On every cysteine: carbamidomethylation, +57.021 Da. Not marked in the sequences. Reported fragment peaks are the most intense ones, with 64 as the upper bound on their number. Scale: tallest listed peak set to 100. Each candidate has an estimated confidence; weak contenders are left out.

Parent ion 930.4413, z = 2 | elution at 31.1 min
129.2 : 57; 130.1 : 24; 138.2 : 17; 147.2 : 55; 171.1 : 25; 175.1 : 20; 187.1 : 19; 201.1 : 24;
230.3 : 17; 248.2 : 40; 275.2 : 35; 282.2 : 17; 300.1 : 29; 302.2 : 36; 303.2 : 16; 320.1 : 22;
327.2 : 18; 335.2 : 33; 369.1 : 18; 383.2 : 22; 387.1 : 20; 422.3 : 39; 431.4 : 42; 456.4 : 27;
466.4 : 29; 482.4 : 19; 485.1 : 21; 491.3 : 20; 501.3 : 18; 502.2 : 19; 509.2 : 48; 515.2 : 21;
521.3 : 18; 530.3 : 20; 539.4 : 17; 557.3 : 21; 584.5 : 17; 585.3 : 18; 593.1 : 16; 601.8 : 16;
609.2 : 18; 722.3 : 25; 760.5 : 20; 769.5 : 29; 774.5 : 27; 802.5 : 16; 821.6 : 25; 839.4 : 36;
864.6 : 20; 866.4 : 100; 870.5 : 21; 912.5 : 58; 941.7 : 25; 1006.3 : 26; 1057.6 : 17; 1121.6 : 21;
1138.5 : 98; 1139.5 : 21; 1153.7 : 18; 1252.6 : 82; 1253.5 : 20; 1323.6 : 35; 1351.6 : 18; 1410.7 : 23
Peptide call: MSTLSYRPSDNVSSSTK (99%)
PTMs: none | Calculated mass: 1858.8731 Da | Bond coverage: 9 of 16 | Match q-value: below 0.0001 | Protein's organism: Homo sapiens | Neutral mass: 1858.868 Da
Fragment assignments:
ion	m/z
y1-H2O	129.2
y1	147.2
b2-H2O	201.1
y2	248.2
b3-H2O	302.2
b3	320.1
y3	335.2
y4	422.3
y5-H2O	491.3
b5-H2O	502.2
y5	509.2
y7	722.3
y15^2 or b7-H2O	821.6
b7	839.4
b9-NH3	1006.3
b10-NH3	1121.6
b10	1138.5
b10 M+1	1139.5
b11	1252.6
b11 M+1	1253.5
b12	1351.6
y13-NH3 or a13	1410.7

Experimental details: The sample originates from Homo sapiens. Proteomic profiling of nine commonly used hepatocellular carcinoma cell lines, with each cell line's digest fractionated by high-pH reversed-phase chromatography into six fractions and analysed by data-dependent LC-MS/MS. The aim is a proteome overview of the cell lines and a spectral library for DIA quantification. The runs here are the six fractions of one replicate of the HCCLM3 cell line. Sample conditions: run type: fraction series; strain: HCCLM3; material: cultured cells; health: hepatocellular carcinoma; medium: DMEM with 10% fetal bovine serum; extract: whole-cell lysate tryptic peptides, high-pH reversed-phase fractionated; fraction: 4. Enzyme used for proteolysis: trypsin. How were the spectra acquired? On Q Exactive HF, using HCD. Fragments were measured at unit resolution, so match them within 0.5 m/z.